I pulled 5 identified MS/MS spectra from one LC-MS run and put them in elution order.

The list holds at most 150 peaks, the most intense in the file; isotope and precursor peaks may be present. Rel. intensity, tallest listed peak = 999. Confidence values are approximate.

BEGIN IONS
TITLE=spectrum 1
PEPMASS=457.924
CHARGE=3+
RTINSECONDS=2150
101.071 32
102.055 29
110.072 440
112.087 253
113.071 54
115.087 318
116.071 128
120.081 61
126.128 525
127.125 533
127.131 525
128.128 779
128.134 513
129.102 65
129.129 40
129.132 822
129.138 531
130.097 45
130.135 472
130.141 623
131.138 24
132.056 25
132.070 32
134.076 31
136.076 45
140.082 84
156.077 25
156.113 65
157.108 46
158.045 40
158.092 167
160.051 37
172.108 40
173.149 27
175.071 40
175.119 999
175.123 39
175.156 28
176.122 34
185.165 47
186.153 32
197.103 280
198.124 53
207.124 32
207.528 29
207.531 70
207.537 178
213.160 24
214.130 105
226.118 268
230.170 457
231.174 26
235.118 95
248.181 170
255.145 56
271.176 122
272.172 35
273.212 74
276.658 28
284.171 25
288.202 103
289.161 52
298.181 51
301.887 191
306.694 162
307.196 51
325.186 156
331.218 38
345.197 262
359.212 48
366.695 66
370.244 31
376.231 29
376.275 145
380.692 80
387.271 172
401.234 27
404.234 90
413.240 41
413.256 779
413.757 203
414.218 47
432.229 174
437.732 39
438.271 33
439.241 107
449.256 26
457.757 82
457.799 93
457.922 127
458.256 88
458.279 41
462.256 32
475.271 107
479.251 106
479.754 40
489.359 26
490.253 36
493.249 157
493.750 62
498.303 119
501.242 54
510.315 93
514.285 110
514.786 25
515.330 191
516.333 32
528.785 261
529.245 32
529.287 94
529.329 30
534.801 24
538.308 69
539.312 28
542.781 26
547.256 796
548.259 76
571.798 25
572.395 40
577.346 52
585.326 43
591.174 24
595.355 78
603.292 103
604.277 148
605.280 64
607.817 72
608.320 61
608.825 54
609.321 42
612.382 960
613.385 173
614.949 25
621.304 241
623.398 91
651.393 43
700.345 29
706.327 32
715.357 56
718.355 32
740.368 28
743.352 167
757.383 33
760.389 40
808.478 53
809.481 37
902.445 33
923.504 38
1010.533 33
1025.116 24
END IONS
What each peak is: y1 +R 175.119 | y2 +I 288.202 | y3 +V 387.271 | y4 +Q 515.330 | y5 +P 612.382 | y5++ 306.694 | y7++ +GR 413.256 | y9++ +SD 514.285 | b1 +(tmt)-D 345.197 | b2 +S 432.229 | b3 +D 547.256 | b4 +G 604.277 | b5++ +R 380.692 | b7++ +PQ 493.249 | b8++ +V 542.781 | y1-H2O 157.108 | y1-NH3 158.092 | y2-NH3 271.176 | y3-NH3 370.244 | y4-NH3 498.303 | y5-NH3 595.355 | y5-NH3++ 298.181 | y6-NH3++ 376.231 | y7-NH3 808.478 | y8-NH3 923.504 | y8-NH3++ 462.256 | y9-NH3 1010.533 | b2-H2O 414.218 | b3-H2O 529.245 | b5-NH3 743.352 | a2 404.234 | parent+++ 457.922 | internal VI-CO 185.165 | internal PQ-CO 198.124 | internal VI 213.160 | internal GR 214.130 | internal PQ 226.118 | internal PQV 325.186 | internal PQVI 438.271 | internal GRPQ 439.241 | imm(Q) 101.071 | imm(R-NH3) 112.087 | whole tag 230.170 | tag reporter 126.128 | tag reporter 127.125 | tag reporter 127.131 | tag reporter 128.128 | tag reporter 128.134 | tag reporter 129.129 | tag reporter 129.132 | tag reporter 129.138 | tag reporter 130.135 | tag reporter 130.141 | tag reporter 131.138 | y1 M+1 176.122 | whole tag M+1 231.174 | y5++ M+1 307.196 | y7++ M+1 413.757 | parent+++ M+1 458.256 | b7++ M+1 493.750 | y9++ M+1 514.786 | y4 M+1 516.333 | b3 M+1 548.259 | b4 M+1 605.280 | y5 M+1 613.385 | y7-NH3 M+1 809.481
Candidate: (tmt)-DSDGRPQVIR (confidence 0.99)
Molecular formula: C54[13C]4H99N18[15N]O19
Explained intensity: 71%

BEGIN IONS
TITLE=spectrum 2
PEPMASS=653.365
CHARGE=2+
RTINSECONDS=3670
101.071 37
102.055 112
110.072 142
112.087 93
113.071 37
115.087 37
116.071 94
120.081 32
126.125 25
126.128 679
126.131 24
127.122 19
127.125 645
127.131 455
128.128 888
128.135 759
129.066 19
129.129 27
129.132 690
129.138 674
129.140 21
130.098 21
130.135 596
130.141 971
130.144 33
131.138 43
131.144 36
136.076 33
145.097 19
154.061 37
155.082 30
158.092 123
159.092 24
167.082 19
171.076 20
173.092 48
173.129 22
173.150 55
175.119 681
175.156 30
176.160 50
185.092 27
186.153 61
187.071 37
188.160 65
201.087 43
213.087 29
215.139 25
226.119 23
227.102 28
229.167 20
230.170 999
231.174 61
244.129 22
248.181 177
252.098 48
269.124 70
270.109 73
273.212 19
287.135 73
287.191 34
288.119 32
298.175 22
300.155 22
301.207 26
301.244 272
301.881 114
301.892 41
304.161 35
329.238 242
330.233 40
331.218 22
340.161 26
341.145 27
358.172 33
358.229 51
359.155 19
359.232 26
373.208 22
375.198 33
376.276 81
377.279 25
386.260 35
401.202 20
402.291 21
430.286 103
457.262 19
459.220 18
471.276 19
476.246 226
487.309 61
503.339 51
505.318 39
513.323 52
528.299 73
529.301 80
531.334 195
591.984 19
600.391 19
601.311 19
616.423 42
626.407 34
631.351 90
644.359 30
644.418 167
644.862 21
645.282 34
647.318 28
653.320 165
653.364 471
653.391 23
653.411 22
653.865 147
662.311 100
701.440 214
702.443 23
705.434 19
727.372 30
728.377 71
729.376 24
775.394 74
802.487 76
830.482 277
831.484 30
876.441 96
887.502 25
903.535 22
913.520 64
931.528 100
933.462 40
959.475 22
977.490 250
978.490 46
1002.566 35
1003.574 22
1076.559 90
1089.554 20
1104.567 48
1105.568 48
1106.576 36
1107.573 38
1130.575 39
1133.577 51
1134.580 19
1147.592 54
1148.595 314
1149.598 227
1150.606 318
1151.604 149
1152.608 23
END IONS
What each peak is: y1 +R 175.119 | y2 +E 304.161 | y3 +A 375.198 | y4 +T 476.246 | y6 +GE 662.311 | y7 +L 775.394 | y8 +T 876.441 | y9 +T 977.490 | b1 +(tmt)-V 329.238 | b2 +T 430.286 | b3 +T 531.334 | b4 +L 644.418 | b5 +G 701.440 | b6 +E 830.482 | b7 +T 931.528 | b8 +A 1002.566 | y1-NH3 158.092 | y2-NH3 287.135 | y3-NH3 358.172 | y4-NH3 459.220 | y6-NH3 645.282 | y9-H2O 959.475 | b3-H2O 513.323 | b4-H2O 626.407 | b7-H2O 913.520 | a1 301.244 | a2 402.291 | a3 503.339 | a4 616.423 | a6 802.487 | a7 903.535 | parent-H2O++ 644.359 | parent++ 653.364 | internal TA-CO 145.097 | internal TA-H2O 155.082 | internal TA 173.092 | internal GE 187.071 | internal AE 201.087 | internal TL 215.139 | internal GET-H2O 270.109 | internal GET 288.119 | internal LGE 300.155 | internal GETA 359.155 | internal TTLG 373.208 | internal TLGE 401.202 | imm(E) 102.055 | imm(R-NH3) 112.087 | whole tag 230.170 | tag reporter 126.125 | tag reporter 126.128 | tag reporter 126.131 | tag reporter 127.122 | tag reporter 127.125 | tag reporter 127.131 | tag reporter 128.128 | tag reporter 128.135 | tag reporter 129.129 | tag reporter 129.132 | tag reporter 129.138 | tag reporter 129.140 | tag reporter 130.135 | tag reporter 130.141 | tag reporter 130.144 | tag reporter 131.138 | tag reporter 131.144 | whole tag M+1 231.174 | parent-H2O++ M+1 644.862 | parent++ M+1 653.865 | b5 M+1 702.443 | b6 M+1 831.484 | y9 M+1 978.490 | b8 M+1 1003.574
Candidate: (tmt)-VTTLGETAER (confidence 0.99)
Molecular formula: C52[13C]4H97N14[15N]O20
Explained intensity: 75%

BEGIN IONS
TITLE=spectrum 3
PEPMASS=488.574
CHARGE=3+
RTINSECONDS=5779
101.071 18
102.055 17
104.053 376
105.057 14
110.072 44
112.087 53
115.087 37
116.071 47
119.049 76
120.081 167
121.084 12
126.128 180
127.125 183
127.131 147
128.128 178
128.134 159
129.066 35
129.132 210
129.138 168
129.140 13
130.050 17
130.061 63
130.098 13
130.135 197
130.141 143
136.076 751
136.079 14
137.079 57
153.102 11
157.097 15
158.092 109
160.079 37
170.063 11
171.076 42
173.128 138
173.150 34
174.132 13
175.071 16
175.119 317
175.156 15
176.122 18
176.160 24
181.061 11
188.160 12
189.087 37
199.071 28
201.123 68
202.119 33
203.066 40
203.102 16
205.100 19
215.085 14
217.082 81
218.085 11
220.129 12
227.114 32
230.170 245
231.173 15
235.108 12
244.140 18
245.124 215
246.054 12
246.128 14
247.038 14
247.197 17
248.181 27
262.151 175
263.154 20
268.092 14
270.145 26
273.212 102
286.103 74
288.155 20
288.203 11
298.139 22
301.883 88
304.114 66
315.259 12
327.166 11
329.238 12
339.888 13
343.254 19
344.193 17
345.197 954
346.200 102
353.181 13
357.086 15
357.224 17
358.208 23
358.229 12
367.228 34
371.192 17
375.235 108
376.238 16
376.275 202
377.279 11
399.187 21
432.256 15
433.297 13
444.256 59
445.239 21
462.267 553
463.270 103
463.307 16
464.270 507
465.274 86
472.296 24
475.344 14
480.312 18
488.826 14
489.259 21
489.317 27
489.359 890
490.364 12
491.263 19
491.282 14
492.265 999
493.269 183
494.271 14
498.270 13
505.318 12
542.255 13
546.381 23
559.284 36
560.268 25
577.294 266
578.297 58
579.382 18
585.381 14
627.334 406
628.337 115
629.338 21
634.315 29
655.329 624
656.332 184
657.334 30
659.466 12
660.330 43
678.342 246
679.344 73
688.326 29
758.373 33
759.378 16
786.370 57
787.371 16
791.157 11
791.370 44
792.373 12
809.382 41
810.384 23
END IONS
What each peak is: y1 +R 175.119 | y2 +S 262.151 | y3 +I 375.235 | y4 +S 462.267 | y5 +D 577.294 | y6 +T 678.342 | y7 +M 809.382 | b1 +(tmt)-D 345.197 | b2 +F 492.265 | b3 +Y 655.329 | b4 +M 786.370 | y1-NH3 158.092 | y2-H2O 244.140 | y2-NH3 245.124 | y3-H2O 357.224 | y3-NH3 358.208 | y4-H2O 444.256 | y4-NH3 445.239 | y5-H2O 559.284 | y6-H2O 660.330 | y7-H2O 791.370 | a2 464.270 | a3 627.334 | a4 758.373 | internal SI-CO 173.128 | internal DS-CO 175.071 | internal TD-CO 189.087 | internal TD-H2O 199.071 | internal SI 201.123 | internal DS 203.066 | internal TD 217.082 | internal SIS-H2O 270.145 | internal TDS-H2O 286.103 | internal SIS 288.155 | internal TDS 304.114 | imm(M) 104.053 | imm(R-NH3) 112.087 | imm(F) 120.081 | imm(Y) 136.076 | whole tag 230.170 | tag reporter 126.128 | tag reporter 127.125 | tag reporter 127.131 | tag reporter 128.128 | tag reporter 128.134 | tag reporter 129.132 | tag reporter 129.138 | tag reporter 129.140 | tag reporter 130.135 | tag reporter 130.141 | imm(M) M+1 105.057 | imm(F) M+1 121.084 | imm(Y) M+1 137.079 | internal SI-CO M+1 174.132 | y1 M+1 176.122 | internal TD M+1 218.085 | whole tag M+1 231.173 | y2-NH3 M+1 246.128 | y2 M+1 263.154 | b1 M+1 346.200 | y3 M+1 376.238 | y4 M+1 463.270 | a2 M+1 465.274 | b2 M+1 493.269 | b2 M+2 494.271 | y5 M+1 578.297 | a3 M+1 628.337 | a3 M+2 629.338 | b3 M+1 656.332 | b3 M+2 657.334 | y6 M+1 679.344 | a4 M+1 759.378 | b4 M+1 787.371 | y7-H2O M+1 792.373 | y7 M+1 810.384
Candidate: (tmt)-DFYMTDSISR (confidence 0.99)
Molecular formula: C61[13C]4H99N14[15N]O21S
Explained intensity: 80%

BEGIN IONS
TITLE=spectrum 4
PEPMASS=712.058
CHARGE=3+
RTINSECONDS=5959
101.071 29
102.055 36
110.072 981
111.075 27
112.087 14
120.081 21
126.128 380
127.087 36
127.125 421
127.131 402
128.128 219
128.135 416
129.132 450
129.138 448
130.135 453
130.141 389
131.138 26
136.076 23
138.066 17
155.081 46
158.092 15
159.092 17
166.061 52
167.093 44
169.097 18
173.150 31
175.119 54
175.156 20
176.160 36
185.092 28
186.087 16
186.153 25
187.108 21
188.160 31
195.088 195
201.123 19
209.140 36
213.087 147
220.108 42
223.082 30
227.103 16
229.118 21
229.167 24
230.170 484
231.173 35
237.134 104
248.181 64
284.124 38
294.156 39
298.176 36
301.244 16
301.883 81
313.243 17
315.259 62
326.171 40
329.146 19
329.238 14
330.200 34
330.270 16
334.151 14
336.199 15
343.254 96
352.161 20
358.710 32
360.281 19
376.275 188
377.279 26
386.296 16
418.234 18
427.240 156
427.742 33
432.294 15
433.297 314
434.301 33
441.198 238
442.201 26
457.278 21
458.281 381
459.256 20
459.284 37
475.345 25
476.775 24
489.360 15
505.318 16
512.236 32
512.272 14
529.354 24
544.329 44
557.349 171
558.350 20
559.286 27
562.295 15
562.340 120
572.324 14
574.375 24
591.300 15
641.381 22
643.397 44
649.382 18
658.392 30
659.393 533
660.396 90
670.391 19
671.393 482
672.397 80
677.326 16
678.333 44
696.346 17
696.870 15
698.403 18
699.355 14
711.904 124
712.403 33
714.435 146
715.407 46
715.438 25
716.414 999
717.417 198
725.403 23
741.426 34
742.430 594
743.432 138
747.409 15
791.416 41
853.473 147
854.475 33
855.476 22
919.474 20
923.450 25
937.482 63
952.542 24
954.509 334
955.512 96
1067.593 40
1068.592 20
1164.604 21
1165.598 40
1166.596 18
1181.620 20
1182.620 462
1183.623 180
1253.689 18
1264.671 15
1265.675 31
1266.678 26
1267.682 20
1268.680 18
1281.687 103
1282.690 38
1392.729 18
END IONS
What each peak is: y1 +K(tmt) 376.275 | y2 +G 433.297 | y3 +E 562.340 | y4 +P 659.393 | y4++ 330.200 | y5 +G 716.414 | y5++ 358.710 | y6 +H 853.473 | y6++ 427.240 | y7 +V 952.542 | y7++ 476.775 | y11 1392.729 | y11++ 696.870 | b1 +(tmt)-L 343.254 | b2 +D 458.281 | b3 +V 557.349 | b4 +N 671.393 | b5 +A 742.430 | b7 +PD 954.509 | b8 +I 1067.593 | b9 +D 1182.620 | b10 +V 1281.687 | y3-H2O 544.329 | y4-H2O 641.381 | y5-H2O 698.403 | y6-H2O++ 418.234 | b5-NH3 725.403 | b7-NH3 937.482 | b9-H2O 1164.604 | b9-NH3 1165.598 | b10-NH3 1264.671 | a1 315.259 | a3 529.354 | a4 643.397 | a5 714.435 | a10 1253.689 | internal GP-CO 127.087 | internal GP 155.081 | internal NA-CO 158.092 | internal HG-CO 167.093 | internal AP 169.097 | internal PD-CO 185.092 | internal NA 186.087 | internal HG 195.088 | internal DI-CO 201.123 | internal VH-CO 209.140 | internal PD 213.087 | internal PE 227.103 | internal DI 229.118 | internal VH 237.134 | internal APD 284.124 | internal VHG 294.156 | internal PDI 326.171 | internal DVN 329.146 | internal DVH 352.161 | internal PDID 441.198 | internal PDIDVH 677.326 | imm(E) 102.055 | imm(H) 110.072 | whole tag 230.170 | tag reporter 126.128 | tag reporter 127.125 | tag reporter 127.131 | tag reporter 128.128 | tag reporter 128.135 | tag reporter 129.132 | tag reporter 129.138 | tag reporter 130.135 | tag reporter 130.141 | tag reporter 131.138 | imm(H) M+1 111.075 | whole tag M+1 231.173 | y1 M+1 377.279 | y6++ M+1 427.742 | y2 M+1 434.301 | internal PDID M+1 442.201 | b2 M+1 459.284 | b3 M+1 558.350 | y4 M+1 660.396 | b4 M+1 672.397 | a5 M+1 715.438 | y5 M+1 717.417 | b5 M+1 743.432 | y6 M+1 854.475 | y6 M+2 855.476 | b7 M+1 955.512 | b8 M+1 1068.592 | b9-NH3 M+1 1166.596 | b9 M+1 1183.623 | b10 M+1 1282.690
Candidate: (tmt)-LDVNAPDIDVHGPEGK(tmt) (confidence 0.99)
Molecular formula: C88[13C]8H154N22[15N]2O30
Explained intensity: 89%

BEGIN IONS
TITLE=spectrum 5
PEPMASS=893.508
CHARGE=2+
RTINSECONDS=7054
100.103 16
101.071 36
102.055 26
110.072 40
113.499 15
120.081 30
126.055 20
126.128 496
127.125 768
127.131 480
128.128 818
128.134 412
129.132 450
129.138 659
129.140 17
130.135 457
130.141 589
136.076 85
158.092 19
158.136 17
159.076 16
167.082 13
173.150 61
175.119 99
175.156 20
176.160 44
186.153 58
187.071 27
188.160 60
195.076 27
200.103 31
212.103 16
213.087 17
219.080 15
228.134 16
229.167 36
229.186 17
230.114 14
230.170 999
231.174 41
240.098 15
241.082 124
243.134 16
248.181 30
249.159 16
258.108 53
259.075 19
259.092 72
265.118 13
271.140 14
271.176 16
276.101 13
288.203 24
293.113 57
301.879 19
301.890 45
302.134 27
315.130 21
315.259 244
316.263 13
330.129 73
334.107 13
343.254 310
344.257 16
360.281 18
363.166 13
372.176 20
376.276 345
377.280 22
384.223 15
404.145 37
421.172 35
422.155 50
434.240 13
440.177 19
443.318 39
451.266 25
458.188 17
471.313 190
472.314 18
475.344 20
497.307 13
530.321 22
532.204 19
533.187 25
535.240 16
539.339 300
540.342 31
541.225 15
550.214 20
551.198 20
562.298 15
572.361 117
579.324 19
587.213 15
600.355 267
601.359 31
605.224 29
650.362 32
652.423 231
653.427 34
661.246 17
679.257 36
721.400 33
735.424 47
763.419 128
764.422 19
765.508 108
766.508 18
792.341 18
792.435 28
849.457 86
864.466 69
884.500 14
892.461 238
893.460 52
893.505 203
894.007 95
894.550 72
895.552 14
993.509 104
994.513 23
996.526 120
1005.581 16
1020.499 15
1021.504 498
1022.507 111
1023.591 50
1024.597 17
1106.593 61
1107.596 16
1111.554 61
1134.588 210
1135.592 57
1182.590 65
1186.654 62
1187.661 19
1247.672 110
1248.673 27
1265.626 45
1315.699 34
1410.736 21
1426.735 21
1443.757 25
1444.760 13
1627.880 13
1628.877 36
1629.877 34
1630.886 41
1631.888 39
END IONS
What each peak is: y1 +K(tmt) 376.276 | y2 +Y 539.339 | y3 +L 652.423 | y4 +I 765.508 | y6 +EE 1023.591 | y7 +Y 1186.654 | y8 +E 1315.699 | y9 +Q 1443.757 | b1 +(tmt)-I 343.254 | b2 +Q 471.313 | b3 +E 600.355 | b4 +Y 763.419 | b6 +EE 1021.504 | b7 +I 1134.588 | b8 +L 1247.672 | b9 +Y 1410.736 | y6-H2O 1005.581 | y9-NH3 1426.735 | a1 315.259 | a2 443.318 | a3 572.361 | a4 735.424 | a6 993.509 | a7 1106.593 | parent-H2O++ 884.500 | parent++ 893.505 | internal QE-CO 230.114 | internal QE-H2O 240.098 | internal EE-H2O 241.082 | internal EI 243.134 | internal QE 258.108 | internal EE 259.092 | internal EY-CO 265.118 | internal EY 293.113 | internal EEI 372.176 | internal EYE-H2O 404.145 | internal QEY 421.172 | internal EYE 422.155 | internal YEEI 535.240 | internal QEYE 550.214 | internal EYEE 551.198 | imm(Q) 101.071 | imm(E) 102.055 | imm(Y) 136.076 | whole tag 230.170 | tag reporter 126.128 | tag reporter 127.125 | tag reporter 127.131 | tag reporter 128.128 | tag reporter 128.134 | tag reporter 129.132 | tag reporter 129.138 | tag reporter 129.140 | tag reporter 130.135 | tag reporter 130.141 | whole tag M+1 231.174 | a1 M+1 316.263 | b1 M+1 344.257 | y1 M+1 377.280 | b2 M+1 472.314 | y2 M+1 540.342 | b3 M+1 601.359 | y3 M+1 653.427 | b4 M+1 764.422 | y4 M+1 766.508 | parent++ M+1 894.007 | a6 M+1 994.513 | b6 M+1 1022.507 | y6 M+1 1024.597 | a7 M+1 1107.596 | b7 M+1 1135.592 | y7 M+1 1187.661 | b8 M+1 1248.673 | y9 M+1 1444.760
Candidate: (tmt)-IQEYEEILYK(tmt) (confidence 0.99)
Molecular formula: C78[13C]8H134N14[15N]2O24
Explained intensity: 82%

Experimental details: organism=Mus musculus. Conditions of this sample: material: heart; mixed conditions: sexes and strains or genotypes in one TMT set; fraction: 3. Cleaved with trypsin. Fragment spectra were generated by HCD and measured on Q Exactive HF.